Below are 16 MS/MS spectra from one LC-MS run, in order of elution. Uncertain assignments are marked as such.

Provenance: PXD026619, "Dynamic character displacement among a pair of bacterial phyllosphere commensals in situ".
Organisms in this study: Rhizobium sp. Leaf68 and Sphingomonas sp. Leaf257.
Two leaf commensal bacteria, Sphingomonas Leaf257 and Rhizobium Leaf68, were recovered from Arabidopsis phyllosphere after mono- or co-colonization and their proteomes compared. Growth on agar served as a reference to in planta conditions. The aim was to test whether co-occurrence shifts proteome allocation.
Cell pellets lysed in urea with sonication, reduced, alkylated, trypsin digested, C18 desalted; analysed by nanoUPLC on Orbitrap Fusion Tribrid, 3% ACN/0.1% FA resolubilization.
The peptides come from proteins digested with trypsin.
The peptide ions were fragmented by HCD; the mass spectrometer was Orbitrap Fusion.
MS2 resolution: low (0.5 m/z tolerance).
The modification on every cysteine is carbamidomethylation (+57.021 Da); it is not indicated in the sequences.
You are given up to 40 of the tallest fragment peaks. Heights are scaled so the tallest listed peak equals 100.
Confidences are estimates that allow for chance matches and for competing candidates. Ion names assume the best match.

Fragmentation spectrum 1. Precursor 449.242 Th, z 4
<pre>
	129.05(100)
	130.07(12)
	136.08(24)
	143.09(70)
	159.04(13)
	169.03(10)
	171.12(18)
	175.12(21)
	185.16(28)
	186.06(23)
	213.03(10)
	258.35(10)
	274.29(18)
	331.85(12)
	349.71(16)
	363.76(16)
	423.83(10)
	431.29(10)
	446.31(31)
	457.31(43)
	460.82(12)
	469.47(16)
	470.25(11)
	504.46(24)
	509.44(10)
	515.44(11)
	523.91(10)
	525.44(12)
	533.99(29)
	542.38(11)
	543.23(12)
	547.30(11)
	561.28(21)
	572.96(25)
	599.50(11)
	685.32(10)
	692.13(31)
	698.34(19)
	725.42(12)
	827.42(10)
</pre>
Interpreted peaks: a2 at 143.09 | b2 at 171.12 | y1 at 175.12 | y6^2 at 349.71 | y4 at 446.31 | y9^2 or y5-H2O at 543.23 | y5 at 561.28 | y10^2 at 599.50 | y12^2 at 692.13 | y6 at 698.34 | y7 at 827.42
Putative peptide: GLLKGQIEQEHN[Deamidated]GLTR
Estimated probability: 98%
Alternative assignments: -
Theoretical neutral mass: 1792.9432 Da; Measured neutral mass: 1792.939 Da

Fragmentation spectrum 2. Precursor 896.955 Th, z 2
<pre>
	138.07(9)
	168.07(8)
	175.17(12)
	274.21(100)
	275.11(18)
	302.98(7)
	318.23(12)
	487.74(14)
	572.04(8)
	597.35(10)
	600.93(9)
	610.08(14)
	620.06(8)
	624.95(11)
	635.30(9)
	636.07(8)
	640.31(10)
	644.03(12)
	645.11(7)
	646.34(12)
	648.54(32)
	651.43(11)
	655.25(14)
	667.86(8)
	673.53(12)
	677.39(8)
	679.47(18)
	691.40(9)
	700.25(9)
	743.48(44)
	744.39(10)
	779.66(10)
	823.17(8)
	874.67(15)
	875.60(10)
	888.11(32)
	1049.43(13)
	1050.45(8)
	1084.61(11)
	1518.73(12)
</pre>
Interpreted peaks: y1 at 175.17 | y2 at 274.21 | b3-H2O at 318.23 | y13^2 at 644.03 | y14^2 at 679.47 | b8 at 691.40 | y6 at 743.48 | y6+i at 744.39 | y16^2 at 779.66 | y17^2 at 823.17 | b12 at 1049.43 | b12+i at 1050.45 | y10-NH3 at 1084.61 | b16 at 1518.73
Putative peptide: FSTVAGGAGSVDTPRDVR selected as M+1
Estimated probability: 99%
Alternative assignments: -
Theoretical neutral mass: 1790.8911 Da; Measured neutral mass: 1791.895 Da (M+1 peak)

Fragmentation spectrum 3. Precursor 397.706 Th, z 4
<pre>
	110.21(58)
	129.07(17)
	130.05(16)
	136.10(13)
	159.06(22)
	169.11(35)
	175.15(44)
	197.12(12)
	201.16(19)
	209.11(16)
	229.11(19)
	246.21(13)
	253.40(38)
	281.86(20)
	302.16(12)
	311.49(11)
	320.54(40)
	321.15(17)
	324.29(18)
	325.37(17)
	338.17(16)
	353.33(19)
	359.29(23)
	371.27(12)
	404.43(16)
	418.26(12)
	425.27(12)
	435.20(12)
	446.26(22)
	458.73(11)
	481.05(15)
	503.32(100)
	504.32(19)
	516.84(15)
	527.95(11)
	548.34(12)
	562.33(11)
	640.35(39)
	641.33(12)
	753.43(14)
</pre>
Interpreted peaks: imm H at 110.21 | imm W at 159.06 | a2 at 169.11 | y1 at 175.15 | b2 at 197.12 | y2-NH3 at 229.11 | y2 at 246.21 | y3 at 359.29 | b7^2 at 418.26 | y4 at 446.26 | y5 at 503.32 | y5+i at 504.32 | y9^2 at 527.95 | y6 at 640.35 | y6+i at 641.33 | y7 at 753.43
Putative peptide: PVEAHDWLHGSLAR
Estimated probability: 99%
Alternative assignments: -
Theoretical neutral mass: 1586.7954 Da; Measured neutral mass: 1586.795 Da

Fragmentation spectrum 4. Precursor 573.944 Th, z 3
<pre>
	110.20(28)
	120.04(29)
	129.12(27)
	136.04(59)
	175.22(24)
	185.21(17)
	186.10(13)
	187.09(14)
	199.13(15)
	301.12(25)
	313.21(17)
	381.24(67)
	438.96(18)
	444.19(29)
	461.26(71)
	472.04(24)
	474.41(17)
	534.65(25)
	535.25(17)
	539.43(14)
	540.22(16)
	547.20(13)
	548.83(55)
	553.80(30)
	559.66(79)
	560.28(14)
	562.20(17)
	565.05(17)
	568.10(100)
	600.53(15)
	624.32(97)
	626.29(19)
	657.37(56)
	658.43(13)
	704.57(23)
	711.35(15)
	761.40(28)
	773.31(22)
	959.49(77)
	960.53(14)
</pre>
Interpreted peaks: imm H at 110.20 | imm F at 120.04 | a1 at 129.12 | imm Y at 136.04 | y1 at 175.22 | b2 at 313.21 | y6^2 at 381.24 | y7^2 at 438.96 | y4-NH3 at 444.19 | y4 at 461.26 | y8^2 at 474.41 | b9-NH3^2 or b9-H2O^2 at 540.22 | b9^2 at 548.83 | prec-H2O^3 at 568.10 | y5 at 624.32 | b5 at 626.29 | y12^2 at 704.57 | y6 at 761.40 | b6 or b13^2 at 773.31 | b8 at 959.49 | b8+i at 960.53
Putative peptide: [Carbamyl]-LRPESFADHYSQAR
Estimated probability: 80%
Alternative assignments: -
Measured neutral mass: 1718.810 Da

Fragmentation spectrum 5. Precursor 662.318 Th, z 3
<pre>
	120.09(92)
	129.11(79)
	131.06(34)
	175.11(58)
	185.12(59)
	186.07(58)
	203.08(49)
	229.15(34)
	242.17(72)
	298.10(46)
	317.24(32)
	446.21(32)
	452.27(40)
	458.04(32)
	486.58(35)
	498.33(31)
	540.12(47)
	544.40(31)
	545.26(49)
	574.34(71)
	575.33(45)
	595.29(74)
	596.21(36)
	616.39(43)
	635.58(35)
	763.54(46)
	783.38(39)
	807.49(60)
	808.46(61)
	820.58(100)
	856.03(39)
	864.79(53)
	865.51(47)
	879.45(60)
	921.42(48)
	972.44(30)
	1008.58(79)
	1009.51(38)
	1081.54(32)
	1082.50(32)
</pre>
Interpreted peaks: imm F at 120.09 | b2 at 129.11 | y3 at 317.24 | y4 at 446.21 | y6 at 574.34 | y15^2 at 807.49 | y8 at 808.46 | y16^2 at 864.79 | y9 at 879.45
Putative peptide: AGGAN[Deamidated]DRSQTFASFGAEAVK
Estimated probability: 75%
Alternative assignments: AGGANDR[Deamidated]SQTFASFGAEAVK (10%)
Same sequence; the site is what is uncertain.
Measured neutral mass: 1983.932 Da

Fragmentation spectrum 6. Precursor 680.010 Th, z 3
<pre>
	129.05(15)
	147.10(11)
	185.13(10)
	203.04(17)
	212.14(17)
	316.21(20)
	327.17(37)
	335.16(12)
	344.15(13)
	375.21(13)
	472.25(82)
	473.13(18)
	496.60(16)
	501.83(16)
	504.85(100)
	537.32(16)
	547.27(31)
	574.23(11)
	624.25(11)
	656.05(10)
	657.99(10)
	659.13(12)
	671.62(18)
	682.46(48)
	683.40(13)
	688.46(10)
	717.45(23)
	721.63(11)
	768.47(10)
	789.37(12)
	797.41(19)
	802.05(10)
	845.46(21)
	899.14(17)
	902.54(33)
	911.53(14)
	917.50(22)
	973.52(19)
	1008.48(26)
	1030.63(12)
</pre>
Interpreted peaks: b2 at 129.05 | y1 at 147.10 | y3 at 375.21 | y4 at 472.25 | y4+i at 473.13 | y9^2 at 504.85 | y6 at 682.46 | y6+i at 683.40 | y14^2 at 768.47 | y7 at 797.41 | y16^2 at 899.14 | y8 at 911.53 | b9 at 917.50 | y9 at 1008.48 | b10 at 1030.63
Putative peptide: AGITCNKN[Deamidated]GIPNDPLPPMK
Estimated probability: 80%
Alternative assignments: AGITCN[Deamidated]KNGIPNDPLPPMK (15%)
Same sequence; the site is what is uncertain.
Measured neutral mass: 2037.008 Da

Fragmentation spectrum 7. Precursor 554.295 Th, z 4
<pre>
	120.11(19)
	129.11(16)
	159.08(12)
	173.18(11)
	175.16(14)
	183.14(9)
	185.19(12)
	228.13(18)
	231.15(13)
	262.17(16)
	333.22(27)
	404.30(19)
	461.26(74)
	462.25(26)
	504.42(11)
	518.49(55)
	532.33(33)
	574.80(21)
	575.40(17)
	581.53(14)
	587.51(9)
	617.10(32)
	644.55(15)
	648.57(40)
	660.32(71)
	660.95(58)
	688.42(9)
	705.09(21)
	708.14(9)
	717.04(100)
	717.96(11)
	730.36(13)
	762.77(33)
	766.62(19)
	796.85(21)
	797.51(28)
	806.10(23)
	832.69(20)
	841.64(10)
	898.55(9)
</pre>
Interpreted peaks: imm F at 120.11 | y1 at 175.16 | y5^2 at 231.15 | y2 at 262.17 | y3 at 333.22 | y4 at 404.30 | y5 at 461.26 | y5+i at 462.25 | b9^2 at 518.49 | y6 at 532.33 | b10^2 at 574.80 | b11^2 at 648.57 | b6 at 688.42 | b12^2 at 705.09 | b13^2 at 762.77 | b14^2 at 806.10 | b15-H2O^2 at 832.69 | b15^2 at 841.64 | b8 at 898.55
Putative peptide: LREGTMPIHIFIDSAAGAASR selected as M+1
Estimated probability: 99%
Alternative assignments: -
Theoretical neutral mass: 2212.1423 Da; Measured neutral mass: 2213.151 Da (M+1 peak)

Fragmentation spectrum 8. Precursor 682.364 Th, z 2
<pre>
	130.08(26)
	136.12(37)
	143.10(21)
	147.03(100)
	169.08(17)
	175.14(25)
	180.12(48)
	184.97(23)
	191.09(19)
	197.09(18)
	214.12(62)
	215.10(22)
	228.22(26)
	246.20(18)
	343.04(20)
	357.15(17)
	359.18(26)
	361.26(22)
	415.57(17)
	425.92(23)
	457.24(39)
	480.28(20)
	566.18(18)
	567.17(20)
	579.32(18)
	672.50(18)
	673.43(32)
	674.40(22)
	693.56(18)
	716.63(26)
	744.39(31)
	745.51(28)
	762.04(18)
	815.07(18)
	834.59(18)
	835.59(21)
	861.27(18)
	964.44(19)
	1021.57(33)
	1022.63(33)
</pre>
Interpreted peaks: y1-NH3 at 130.08 | imm Y at 136.12 | y1 at 147.03 | b2-NH3 at 197.09 | b2 at 214.12 | y2-H2O at 228.22 | y2 at 246.20 | b3 at 343.04 | y3 at 359.18 | b5 at 457.24 | y7 at 744.39 | y9 at 964.44 | y10 at 1021.57
Putative peptide: [Carbamyl]-GIEGGYANSLLVK
Estimated probability: 90%
Alternative assignments: -
Theoretical neutral mass: 1362.7143 Da; Measured neutral mass: 1362.713 Da

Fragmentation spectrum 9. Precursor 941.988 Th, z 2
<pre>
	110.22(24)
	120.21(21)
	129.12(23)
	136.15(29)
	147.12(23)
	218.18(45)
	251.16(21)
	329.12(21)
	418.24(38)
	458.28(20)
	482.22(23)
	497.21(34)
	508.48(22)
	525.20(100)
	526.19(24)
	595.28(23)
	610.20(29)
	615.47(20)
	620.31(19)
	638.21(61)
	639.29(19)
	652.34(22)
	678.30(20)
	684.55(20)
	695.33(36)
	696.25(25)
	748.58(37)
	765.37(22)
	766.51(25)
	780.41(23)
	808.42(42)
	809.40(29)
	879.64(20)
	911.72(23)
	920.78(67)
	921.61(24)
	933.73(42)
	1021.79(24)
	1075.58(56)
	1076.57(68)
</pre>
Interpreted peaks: imm H at 110.22 | imm F at 120.21 | y1-H2O at 129.12 | y1 at 147.12 | y2 at 218.18 | y3-H2O at 329.12 | y4 at 418.24 | a5 at 497.21 | b5 at 525.20 | b5+i at 526.19 | b6-H2O at 620.31 | b6 at 638.21 | b6+i at 639.29 | b7-NH3 at 678.30 | b7 at 695.33 | y14^2 at 748.58 | a8 at 780.41 | b8 at 808.42 | y8 at 879.64 | y10 at 1075.58
Putative peptide: [Carbamyl]-GGTEHIGLPVFNTVAEAK
Estimated probability: 85%
Alternative assignments: -
Theoretical neutral mass: 1881.9585 Da; Measured neutral mass: 1881.961 Da

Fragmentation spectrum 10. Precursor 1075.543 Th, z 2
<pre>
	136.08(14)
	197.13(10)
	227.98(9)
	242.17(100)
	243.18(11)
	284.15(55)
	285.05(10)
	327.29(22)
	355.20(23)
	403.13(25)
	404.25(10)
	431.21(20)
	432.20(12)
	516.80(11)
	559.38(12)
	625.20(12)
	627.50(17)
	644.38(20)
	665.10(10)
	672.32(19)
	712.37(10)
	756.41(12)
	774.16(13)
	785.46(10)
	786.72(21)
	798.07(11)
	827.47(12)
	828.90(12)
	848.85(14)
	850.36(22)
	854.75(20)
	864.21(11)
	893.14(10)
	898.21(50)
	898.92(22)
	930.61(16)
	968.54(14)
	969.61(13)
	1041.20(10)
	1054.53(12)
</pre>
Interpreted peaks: imm Y at 136.08 | b3 at 242.17 | a4 at 327.29 | b4 at 355.20 | y7 at 625.20 | y8 at 712.37 | b8 at 785.46 | y19^2 at 898.21
Putative peptide: AGIIPADFPVTVN[Deamidated]AASGYSGGGK
Estimated probability: 75%
Alternative assignments: -
Measured neutral mass: 2149.071 Da

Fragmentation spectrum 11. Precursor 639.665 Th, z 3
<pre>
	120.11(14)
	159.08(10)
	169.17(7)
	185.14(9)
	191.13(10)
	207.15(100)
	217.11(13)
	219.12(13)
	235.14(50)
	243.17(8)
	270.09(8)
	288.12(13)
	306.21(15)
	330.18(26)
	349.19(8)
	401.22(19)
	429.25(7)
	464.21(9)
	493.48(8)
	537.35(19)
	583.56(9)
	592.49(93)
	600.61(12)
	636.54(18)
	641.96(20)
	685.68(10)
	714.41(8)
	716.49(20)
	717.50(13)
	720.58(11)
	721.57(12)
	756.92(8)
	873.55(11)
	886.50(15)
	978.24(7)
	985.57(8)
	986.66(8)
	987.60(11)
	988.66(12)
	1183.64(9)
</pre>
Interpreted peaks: imm F at 120.11 | a2 at 207.15 | b2-H2O at 217.11 | b2 at 235.14 | b3-H2O at 288.12 | b3 at 306.21 | y3 at 349.19 | y4 at 464.21 | y9^2 at 493.48 | y11-H2O^2 at 583.56 | y11^2 at 592.49 | y6 at 714.41 | b7-H2O at 716.49 | y8 at 886.50 | y9 at 985.57 | y11 at 1183.64
Putative peptide: SFASDLIPTVTAHLN[Deamidated]MAK
Estimated probability: 85%
Alternative assignments: -
Theoretical neutral mass: 1915.9713 Da; Measured neutral mass: 1915.973 Da

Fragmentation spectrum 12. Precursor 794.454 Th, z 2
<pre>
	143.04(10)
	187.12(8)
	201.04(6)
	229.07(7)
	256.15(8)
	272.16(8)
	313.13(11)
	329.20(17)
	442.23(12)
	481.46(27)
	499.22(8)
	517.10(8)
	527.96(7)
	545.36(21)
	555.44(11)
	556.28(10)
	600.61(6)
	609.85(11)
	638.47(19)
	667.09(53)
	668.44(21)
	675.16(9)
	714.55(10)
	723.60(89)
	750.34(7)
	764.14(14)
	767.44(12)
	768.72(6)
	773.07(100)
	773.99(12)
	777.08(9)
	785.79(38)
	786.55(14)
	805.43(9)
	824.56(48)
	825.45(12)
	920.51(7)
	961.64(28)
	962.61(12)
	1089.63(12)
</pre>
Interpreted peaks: b1 at 143.04 | b2 at 256.15 | y2 at 272.16 | b3 at 313.13 | y3 at 329.20 | y4 at 442.23 | y9^2 at 481.46 | b5 at 499.22 | y11^2 at 545.36 | y5 at 555.44 | b6 at 556.28 | y12^2 at 609.85 | y13^2 at 638.47 | y14^2 at 667.09 | y6 at 668.44 | y15-H2O^2 at 714.55 | y15^2 at 723.60 | y7-NH3 at 750.34 | y7 at 767.44 | prec-H2O^2 at 785.79 | y8 at 824.56 | y8+i at 825.45 | b10 at 920.51 | y9 at 961.64 | y9+i at 962.61 | y11 at 1089.63
Putative peptide: [Carbamyl]-VLGGEGAHGVLILGPR
Estimated probability: 90%
Alternative assignments: -
Theoretical neutral mass: 1586.8893 Da; Measured neutral mass: 1586.893 Da

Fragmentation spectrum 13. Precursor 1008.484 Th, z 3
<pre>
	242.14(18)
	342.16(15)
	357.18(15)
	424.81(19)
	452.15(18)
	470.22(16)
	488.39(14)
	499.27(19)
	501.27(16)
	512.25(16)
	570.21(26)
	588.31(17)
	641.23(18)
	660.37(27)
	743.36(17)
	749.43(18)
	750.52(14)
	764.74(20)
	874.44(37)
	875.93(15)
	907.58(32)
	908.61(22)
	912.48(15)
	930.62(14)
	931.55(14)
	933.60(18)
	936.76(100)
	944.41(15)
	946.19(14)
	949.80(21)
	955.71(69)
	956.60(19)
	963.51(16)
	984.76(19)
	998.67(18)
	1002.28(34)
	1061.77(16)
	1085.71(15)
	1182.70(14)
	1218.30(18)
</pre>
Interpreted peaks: y3-H2O at 357.18 | b7-H2O at 570.21 | b7 at 588.31 | b8-H2O at 641.23 | y6 at 660.37 | y15^2 at 874.44 | y26^3 at 936.76 | y27^3 at 955.71 | y28^3 at 984.76 | prec-H2O^3 at 1002.28 | y18^2 at 1061.77 | y21^2 at 1182.70 | y22^2 at 1218.30
Putative peptide: ASGPSGMAGGQQMDLEAERQVFDLATVTR selected as M+1
Estimated probability: 60%
Alternative assignments: -
Measured neutral mass: 3022.430 Da (M+1 peak)

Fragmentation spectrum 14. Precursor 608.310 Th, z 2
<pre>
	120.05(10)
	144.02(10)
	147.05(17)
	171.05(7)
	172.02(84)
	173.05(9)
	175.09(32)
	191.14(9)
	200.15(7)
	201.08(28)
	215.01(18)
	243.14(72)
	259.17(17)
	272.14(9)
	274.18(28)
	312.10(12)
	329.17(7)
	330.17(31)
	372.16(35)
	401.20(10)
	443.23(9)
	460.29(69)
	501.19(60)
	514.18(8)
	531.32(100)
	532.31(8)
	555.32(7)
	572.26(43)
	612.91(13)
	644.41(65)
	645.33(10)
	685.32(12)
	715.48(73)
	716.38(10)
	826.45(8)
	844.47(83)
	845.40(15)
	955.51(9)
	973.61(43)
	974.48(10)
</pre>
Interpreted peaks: a2 at 144.02 | b2 at 172.02 | y1 at 175.09 | a3 at 215.01 | b3 at 243.14 | y2 at 274.18 | b4 at 372.16 | y3-NH3 at 443.23 | y3 at 460.29 | b5 at 501.19 | y4 at 531.32 | y4+i at 532.31 | b6-NH3 at 555.32 | b6 at 572.26 | y5 at 644.41 | y5+i at 645.33 | b7 at 685.32 | y6 at 715.48 | y6+i at 716.38 | y7-H2O at 826.45 | y7 at 844.47 | y7+i at 845.40 | y8-H2O at 955.51 | y8 at 973.61 | y8+i at 974.48
Putative peptide: [Carbamyl]-GAAEEALAWVR
Estimated probability: 90%
Alternative assignments: -
Theoretical neutral mass: 1214.6044 Da; Measured neutral mass: 1214.605 Da

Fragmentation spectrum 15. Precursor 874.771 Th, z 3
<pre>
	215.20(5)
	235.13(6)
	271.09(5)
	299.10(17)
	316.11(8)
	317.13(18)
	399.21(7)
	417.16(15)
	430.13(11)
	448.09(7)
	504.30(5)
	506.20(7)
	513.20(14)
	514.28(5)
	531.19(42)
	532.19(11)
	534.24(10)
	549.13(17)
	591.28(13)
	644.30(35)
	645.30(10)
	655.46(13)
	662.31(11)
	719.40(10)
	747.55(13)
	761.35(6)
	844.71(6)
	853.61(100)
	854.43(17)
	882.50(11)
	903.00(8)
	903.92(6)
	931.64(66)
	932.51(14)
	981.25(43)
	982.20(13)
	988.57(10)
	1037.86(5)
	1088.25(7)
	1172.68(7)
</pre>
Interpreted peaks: b3-H2O at 299.10 | b3 at 317.13 | b4-H2O at 430.13 | b4 at 448.09 | b5-H2O at 531.19 | b5-H2O+i at 532.19 | y4 at 534.24 | b5 at 549.13 | b6-H2O at 644.30 | b6-H2O+i at 645.30 | y12^2 at 655.46 | b6 at 662.31 | y14^2 at 747.55 | b7 at 761.35 | y16^2 at 853.61 | y17^2 at 903.00 | y18^2 at 931.64 | y19^2 at 981.25 | y9 at 988.57 | y20^2 at 1037.86 | y21^2 at 1088.25 | y11 at 1172.68
Putative peptide: [Carbamyl]-DGTMTLVGVPDSPHPSPSVGNLVFR
Estimated probability: 85%
Alternative assignments: -
Theoretical neutral mass: 2621.2908 Da; Measured neutral mass: 2621.291 Da

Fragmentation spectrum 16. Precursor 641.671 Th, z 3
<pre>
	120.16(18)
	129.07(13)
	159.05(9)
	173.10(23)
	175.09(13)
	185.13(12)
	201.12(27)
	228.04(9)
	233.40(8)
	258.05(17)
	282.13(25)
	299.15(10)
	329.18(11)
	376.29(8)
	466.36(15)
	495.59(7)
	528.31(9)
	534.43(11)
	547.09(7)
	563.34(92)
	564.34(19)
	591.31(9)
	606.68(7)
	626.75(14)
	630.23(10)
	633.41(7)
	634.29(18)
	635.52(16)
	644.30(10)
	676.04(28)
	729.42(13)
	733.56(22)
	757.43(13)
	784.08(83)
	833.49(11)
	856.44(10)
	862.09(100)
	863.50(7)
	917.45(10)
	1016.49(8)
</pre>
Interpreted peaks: b2 at 159.05 | y1 at 175.09 | y3^2 at 185.13 | b3-H2O at 228.04 | y5^2 at 282.13 | b4-H2O at 299.15 | y4 at 466.36 | b10^2 at 495.59 | y5 at 563.34 | y5+i at 564.34 | b7-H2O at 630.23 | y6 at 634.29 | y8 at 862.09
Putative peptide: SASAMLSPMLADLAPPPPR selected as M+1
Estimated probability: 90%
Alternative assignments: -
Theoretical neutral mass: 1920.9801 Da; Measured neutral mass: 1921.991 Da (M+1 peak)